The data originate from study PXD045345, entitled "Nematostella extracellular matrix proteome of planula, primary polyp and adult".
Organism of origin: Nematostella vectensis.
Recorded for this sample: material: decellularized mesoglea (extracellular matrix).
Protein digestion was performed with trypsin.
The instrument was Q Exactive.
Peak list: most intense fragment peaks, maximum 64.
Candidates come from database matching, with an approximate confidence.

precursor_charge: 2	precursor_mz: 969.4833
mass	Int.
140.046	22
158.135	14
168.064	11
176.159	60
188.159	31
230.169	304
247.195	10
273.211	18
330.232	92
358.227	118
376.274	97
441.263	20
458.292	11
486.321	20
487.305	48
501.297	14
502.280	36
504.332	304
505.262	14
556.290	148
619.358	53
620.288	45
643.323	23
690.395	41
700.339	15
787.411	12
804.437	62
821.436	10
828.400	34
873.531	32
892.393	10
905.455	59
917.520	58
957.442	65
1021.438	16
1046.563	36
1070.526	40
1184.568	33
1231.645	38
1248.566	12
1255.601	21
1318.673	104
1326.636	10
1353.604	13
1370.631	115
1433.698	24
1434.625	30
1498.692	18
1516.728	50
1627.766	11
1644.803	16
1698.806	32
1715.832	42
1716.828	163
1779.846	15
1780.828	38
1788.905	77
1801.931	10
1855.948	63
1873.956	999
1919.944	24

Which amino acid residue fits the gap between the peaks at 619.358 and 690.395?
Between the peaks lies a gap of 71.037, matching alanine (A), for which the residue mass is 71.037.

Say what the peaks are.
376.274 = y1, 504.332 = y2, 619.358 = y3, 690.395 = y4, 804.437 = y5, 917.520 = y6, 1046.563 = y7, 1231.645 = y9, 1318.673 = y10, 1433.698 = y11, 358.227 = b1, 505.262 = b2, 620.288 = b3, 892.393 = b6, 1021.438 = b7, 1248.566 = b9, 1434.625 = b11, 486.321 = y2-H2O, 487.305 = y2-NH3, 787.411 = y5-NH3, 1516.728 = y12-CH4SO, 441.263 = b2-CH4SO, 556.290 = b3-CH4SO, 643.323 = b4-CH4SO, 700.339 = b5-CH4SO, 828.400 = b6-CH4SO, 957.442 = b7-CH4SO, 1070.526 = b8-CH4SO, 1184.568 = b9-CH4SO, 1255.601 = b10-CH4SO, 1370.631 = b11-CH4SO, 1498.692 = b12-CH4SO, 330.232 = a1, 230.169 = intact tag

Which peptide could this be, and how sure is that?
(tmt)-QM(ox)DSGQELNADQK(tmt)
Assignment confidence: near certain
Other candidates: nothing close

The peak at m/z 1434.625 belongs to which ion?
For m/z 1434.625, the assignment is b11: the first 11 residues (QMDSGQELNAD), charge 1+.

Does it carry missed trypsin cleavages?
Count: 0.

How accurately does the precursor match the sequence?
The theoretical value, m/z 969.4856, yields a relative error of -2.3 ppm.